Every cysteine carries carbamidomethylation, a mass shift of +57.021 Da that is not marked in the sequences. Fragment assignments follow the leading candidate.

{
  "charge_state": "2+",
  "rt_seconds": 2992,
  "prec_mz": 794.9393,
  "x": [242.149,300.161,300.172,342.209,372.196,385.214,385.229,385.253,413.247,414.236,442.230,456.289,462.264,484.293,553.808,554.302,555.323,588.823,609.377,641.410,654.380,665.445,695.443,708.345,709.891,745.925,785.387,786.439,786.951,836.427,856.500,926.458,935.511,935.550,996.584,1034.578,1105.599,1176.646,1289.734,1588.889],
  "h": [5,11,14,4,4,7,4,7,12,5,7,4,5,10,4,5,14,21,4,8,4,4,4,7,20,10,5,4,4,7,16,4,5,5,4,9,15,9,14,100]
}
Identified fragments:
300.161,b3
385.214,AEIA internal
385.253,a4
413.247,b4
456.289,a5
462.264,y4
484.293,b5
555.323,b6
588.823,y11²⁺
654.380,b7
708.345,y6
709.891,y13²⁺
786.439,p-NH3²⁺
836.427,y7
935.511,y8
996.584,b10
1034.578,y9
1105.599,y10
1176.646,y11
1289.734,y12
1588.889,p
Candidates, best first:
* VAEIAAVVKDMESVK [confident]
Error: +6.2 ppm; Cleavages seen: 10 of 14; Measured neutral mass: 1587.864 Da; Residues whose order the peaks leave open: V1-A2, E12-K15

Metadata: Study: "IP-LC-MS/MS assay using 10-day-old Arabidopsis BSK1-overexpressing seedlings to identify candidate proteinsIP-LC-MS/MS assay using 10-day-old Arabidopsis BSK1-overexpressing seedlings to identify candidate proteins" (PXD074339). Organism: Arabidopsis thaliana. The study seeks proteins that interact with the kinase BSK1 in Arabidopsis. Experimental condition: material: seedlings; time: 10 days; extract: anti-GFP immunoprecipitation. Protease used: trypsin. MS/MS on timsTOF Pro, fragmentation by CID.